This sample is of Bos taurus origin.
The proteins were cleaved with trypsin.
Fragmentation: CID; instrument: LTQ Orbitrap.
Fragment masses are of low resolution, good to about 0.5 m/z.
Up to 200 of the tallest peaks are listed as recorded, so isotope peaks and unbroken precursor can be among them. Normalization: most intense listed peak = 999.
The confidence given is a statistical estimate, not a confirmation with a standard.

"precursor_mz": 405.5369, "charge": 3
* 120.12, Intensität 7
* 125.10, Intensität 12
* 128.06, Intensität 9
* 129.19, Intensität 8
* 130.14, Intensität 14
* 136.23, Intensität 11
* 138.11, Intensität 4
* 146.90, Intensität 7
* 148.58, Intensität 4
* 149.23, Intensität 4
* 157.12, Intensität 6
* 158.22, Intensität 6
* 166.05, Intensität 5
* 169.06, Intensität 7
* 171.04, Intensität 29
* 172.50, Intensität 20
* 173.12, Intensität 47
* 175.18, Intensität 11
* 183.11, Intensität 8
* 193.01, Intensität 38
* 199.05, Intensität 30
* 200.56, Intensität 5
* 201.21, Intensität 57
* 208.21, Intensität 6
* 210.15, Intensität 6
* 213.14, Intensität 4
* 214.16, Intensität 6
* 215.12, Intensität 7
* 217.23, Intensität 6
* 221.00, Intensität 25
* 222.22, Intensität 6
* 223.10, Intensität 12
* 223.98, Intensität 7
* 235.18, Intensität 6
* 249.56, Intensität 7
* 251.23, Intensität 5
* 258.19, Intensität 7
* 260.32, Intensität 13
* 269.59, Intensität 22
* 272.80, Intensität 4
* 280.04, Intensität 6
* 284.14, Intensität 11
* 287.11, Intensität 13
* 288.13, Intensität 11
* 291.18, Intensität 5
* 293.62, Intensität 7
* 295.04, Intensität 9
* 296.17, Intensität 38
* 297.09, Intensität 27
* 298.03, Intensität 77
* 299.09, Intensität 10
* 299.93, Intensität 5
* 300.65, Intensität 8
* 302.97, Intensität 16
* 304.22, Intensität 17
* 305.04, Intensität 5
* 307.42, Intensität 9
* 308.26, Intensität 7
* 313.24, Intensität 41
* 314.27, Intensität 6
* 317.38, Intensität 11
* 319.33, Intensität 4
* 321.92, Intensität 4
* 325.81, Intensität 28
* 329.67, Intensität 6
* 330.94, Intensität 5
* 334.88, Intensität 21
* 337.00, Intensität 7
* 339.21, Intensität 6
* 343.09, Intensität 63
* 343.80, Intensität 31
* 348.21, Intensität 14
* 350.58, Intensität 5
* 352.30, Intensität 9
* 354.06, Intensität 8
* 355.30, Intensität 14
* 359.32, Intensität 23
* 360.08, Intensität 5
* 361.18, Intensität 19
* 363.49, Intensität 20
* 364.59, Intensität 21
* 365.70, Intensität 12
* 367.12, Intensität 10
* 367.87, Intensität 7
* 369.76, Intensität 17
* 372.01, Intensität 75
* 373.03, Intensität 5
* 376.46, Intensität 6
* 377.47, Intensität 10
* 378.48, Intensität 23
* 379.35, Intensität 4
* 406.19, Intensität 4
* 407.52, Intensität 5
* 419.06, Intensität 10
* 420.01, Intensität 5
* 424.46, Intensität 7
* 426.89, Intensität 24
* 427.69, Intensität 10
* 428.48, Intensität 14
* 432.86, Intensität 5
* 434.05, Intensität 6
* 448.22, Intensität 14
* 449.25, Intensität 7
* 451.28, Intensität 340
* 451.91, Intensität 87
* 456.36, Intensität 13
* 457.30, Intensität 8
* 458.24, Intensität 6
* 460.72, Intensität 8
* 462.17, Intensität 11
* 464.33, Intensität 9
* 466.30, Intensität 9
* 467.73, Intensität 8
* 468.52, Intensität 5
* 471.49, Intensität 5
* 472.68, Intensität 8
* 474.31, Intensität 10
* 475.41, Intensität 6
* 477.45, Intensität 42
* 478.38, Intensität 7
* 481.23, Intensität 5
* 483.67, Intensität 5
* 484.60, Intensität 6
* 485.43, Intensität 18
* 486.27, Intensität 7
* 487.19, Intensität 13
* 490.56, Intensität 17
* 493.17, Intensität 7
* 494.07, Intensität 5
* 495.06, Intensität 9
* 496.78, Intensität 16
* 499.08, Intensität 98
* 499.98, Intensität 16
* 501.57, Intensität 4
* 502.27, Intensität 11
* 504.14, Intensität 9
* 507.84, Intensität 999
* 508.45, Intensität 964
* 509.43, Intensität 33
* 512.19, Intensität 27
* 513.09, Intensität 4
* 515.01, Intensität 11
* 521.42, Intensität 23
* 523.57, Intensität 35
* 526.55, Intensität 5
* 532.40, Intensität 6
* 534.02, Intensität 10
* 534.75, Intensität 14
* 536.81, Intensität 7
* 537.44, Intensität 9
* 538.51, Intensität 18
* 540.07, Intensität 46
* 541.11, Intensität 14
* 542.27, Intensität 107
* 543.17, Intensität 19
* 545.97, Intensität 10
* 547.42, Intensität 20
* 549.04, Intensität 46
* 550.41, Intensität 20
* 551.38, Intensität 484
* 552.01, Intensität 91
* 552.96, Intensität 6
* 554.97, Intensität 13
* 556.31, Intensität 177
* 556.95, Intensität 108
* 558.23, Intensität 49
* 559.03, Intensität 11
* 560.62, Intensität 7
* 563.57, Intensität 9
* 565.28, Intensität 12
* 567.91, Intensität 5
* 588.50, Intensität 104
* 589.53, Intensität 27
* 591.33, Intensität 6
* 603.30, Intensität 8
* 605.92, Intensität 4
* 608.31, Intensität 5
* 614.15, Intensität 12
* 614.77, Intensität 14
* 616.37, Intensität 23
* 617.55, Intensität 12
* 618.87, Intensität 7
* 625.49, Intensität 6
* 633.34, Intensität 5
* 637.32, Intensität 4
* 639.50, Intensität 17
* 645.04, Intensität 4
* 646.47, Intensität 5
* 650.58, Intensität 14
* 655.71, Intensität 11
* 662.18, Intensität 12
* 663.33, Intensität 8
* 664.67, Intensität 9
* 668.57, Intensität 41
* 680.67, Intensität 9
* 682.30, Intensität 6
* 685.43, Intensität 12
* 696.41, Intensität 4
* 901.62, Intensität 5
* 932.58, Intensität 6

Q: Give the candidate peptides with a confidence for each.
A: LSLSEAHAAC[+57.0215]R
Estimated probability: 99%
Close rivals: n/a

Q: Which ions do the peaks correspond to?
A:
m/z 343.09: y6++
m/z 451.28: y8++
m/z 507.84: y9++
m/z 551.38: y10++
m/z 201.21: b2
m/z 542.27: y10-H2O++
m/z 296.17: b3-H2O
m/z 173.12: a2
m/z 499.08: y9-H2O++ or y9-NH3++